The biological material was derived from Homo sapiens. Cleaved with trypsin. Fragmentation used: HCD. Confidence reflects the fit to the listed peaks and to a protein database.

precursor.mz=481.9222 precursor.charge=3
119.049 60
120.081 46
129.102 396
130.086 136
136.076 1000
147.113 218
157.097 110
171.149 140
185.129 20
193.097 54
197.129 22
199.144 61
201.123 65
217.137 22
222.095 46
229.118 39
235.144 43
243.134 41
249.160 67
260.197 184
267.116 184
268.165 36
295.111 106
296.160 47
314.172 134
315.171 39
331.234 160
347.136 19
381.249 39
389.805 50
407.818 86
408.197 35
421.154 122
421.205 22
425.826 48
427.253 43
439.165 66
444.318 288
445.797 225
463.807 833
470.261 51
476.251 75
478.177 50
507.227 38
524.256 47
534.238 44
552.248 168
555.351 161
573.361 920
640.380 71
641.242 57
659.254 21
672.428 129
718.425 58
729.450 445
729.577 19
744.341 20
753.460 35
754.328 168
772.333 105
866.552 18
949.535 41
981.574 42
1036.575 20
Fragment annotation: y1 (147.11) | y2 (260.20) | y3 (331.23) | y4 (444.32) | y5 (573.36) | y6 (672.43) | y7 (729.45) | y9 (949.54) | y10 (1036.58) | b2 (295.11) | b3 (408.20) | b5 (552.25) | b7 (772.33) | y1-18 (129.10) | y1-17 (130.09) | y5-18 (555.35) | b5-18 (534.24) | b7-18 (754.33) | a2 (267.12) | a5 (524.26) | a7 (744.34) | prec-17^3 (476.25) | GV internal (157.10) | LA internal (185.13) | LS internal (201.12) | VE internal (229.12) | EL internal (243.13) | ELA-18 internal (296.16) | ELA internal (314.17) | ELAI internal (427.25) | immonium Y (136.08)
Best hit: MYLSGYGVELAIK 99%
Modified residues: none; Monoisotopic mass: 1442.7479 Da; Explained intensity: 68%; From protein: UDP-glucose:glycoprotein glucosyltransferase 2 (UGGT2, Q9NYU1); Neutral mass: 1442.745 Da; Order not shown by the fragments: M1-Y2